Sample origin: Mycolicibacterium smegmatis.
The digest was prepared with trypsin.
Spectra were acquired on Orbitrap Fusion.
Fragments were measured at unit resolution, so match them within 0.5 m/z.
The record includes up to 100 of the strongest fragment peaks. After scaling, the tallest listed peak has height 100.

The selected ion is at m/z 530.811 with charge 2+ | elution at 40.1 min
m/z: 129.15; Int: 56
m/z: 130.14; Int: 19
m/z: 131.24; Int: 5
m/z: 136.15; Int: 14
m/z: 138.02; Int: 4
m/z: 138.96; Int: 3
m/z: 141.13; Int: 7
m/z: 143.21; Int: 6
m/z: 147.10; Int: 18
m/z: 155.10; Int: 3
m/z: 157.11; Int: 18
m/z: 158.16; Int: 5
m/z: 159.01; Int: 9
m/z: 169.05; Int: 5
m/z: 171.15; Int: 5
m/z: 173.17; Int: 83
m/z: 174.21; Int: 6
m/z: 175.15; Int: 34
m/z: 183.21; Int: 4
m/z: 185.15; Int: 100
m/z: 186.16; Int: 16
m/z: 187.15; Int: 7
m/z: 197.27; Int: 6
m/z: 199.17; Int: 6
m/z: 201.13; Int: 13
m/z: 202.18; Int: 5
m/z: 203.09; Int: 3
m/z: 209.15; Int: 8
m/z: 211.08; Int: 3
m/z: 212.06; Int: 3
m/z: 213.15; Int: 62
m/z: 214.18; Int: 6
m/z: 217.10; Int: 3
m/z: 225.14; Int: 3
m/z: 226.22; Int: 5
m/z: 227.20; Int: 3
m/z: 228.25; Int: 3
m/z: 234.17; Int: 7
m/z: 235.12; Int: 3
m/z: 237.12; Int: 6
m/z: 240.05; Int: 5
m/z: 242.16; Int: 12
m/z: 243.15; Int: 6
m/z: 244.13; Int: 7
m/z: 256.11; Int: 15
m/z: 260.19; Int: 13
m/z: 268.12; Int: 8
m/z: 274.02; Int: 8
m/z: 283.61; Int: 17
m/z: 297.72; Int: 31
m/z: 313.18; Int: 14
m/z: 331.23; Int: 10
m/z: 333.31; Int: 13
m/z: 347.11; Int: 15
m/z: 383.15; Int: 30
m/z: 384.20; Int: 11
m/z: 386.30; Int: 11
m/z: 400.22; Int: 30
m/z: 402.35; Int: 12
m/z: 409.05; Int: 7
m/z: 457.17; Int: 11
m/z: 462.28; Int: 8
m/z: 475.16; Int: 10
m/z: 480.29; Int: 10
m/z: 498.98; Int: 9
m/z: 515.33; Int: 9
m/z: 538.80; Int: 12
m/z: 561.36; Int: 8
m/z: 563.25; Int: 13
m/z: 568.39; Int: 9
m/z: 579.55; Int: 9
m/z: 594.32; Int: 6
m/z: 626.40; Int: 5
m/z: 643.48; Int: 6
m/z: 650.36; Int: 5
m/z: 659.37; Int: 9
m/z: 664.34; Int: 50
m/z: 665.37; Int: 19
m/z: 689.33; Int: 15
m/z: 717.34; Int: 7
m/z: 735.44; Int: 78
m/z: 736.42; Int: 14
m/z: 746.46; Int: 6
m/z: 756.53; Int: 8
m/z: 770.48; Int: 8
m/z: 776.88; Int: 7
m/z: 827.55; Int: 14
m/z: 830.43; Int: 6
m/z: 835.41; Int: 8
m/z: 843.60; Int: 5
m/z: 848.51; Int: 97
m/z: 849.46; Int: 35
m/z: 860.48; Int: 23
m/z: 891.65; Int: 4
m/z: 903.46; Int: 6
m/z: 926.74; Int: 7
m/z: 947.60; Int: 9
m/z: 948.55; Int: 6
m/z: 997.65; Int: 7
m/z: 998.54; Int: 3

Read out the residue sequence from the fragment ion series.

The precursor sits at m/z 530.811 with charge 2+, so the neutral mass is 1059.607 Da.

Start at 19.018 (water plus a proton) and follow the y series from the C-terminus:
y1 175.15: +156.13 = R
y3 400.22: +225.07 = a gap (could be K/Q + P, in either order)
y4 563.25: +163.03 = Y
y5 664.34: +101.09 = T
y6 735.44: +71.10 = A
y7 848.51: +113.07 = L/I
y8 947.60: +99.09 = V
Intact peptide (MH+) less the final y ion: 113.01 = L/I

These singly charged ions give only part of the sequence: LVLATY(225.07 Da)R. Mass does not tell L from I, so L stands for either.

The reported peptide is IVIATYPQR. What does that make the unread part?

- PQ: calculated 225.111, observed 225.07
The peptide's calculated mass is 1059.608 Da.

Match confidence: 99%
Annotated peaks: 175.15: y1 +R | 400.22: y3 +PQ | 563.25: y4 +Y | 664.34: y5 +T | 735.44: y6 +A | 848.51: y7 +I | 947.60: y8 +V | 213.15: b2 +IV | 157.11: y1-H2O | 717.34: y6-H2O | 830.43: y7-H2O | 480.29: b5-H2O | 643.48: b6-H2O | 185.15: a2 | 136.15: Y immonium | 665.37: y5 M+1 | 736.42: y6 M+1 | 849.46: y7 M+1 | 948.55: y8 M+1